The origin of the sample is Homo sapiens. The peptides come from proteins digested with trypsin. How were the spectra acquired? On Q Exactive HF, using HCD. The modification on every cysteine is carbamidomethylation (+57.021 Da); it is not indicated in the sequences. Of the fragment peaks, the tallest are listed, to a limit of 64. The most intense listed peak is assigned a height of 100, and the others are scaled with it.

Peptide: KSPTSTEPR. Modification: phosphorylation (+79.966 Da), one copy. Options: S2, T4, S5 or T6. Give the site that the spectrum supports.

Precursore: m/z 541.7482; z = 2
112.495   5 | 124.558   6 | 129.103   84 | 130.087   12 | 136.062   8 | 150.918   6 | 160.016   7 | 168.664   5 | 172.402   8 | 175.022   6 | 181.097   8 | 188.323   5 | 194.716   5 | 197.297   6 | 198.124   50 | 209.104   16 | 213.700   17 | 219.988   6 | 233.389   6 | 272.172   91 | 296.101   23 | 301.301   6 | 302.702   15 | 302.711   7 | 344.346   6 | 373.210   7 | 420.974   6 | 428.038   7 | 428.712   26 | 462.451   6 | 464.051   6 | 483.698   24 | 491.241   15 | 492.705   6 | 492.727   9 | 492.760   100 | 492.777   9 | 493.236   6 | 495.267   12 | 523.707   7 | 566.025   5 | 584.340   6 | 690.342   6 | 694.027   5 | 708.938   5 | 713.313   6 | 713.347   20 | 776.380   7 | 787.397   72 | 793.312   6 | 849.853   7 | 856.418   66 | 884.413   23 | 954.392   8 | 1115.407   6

S2 is the site: KS(+79.97)PTSTEPR. Ion evidence (b2+ at 296.101, y6+ at 690.342 and y7+ at 787.397) fits S2, not T4. b2+ at 296.101, y6+ at 690.342 and y7+ at 787.397: consistent with S2, not with S5. A fit to b2+ at 296.101, y6+ at 690.342 and y7+ at 787.397 is obtained with S2 and not with T6.

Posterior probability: 99%
Fragment ions: 198.124 (b2-H3PO4+) | 272.172 (y2+) | 296.101 (b2+) | 428.712 (y8-H3PO4++) | 492.760 (p-H3PO4++) | 690.342 (y6+) | 713.347 (b7-H3PO4+) | 787.397 (y7+) | 793.312 (b7-H2O+) | 856.418 (y8-H3PO4+) | 954.392 (y8+)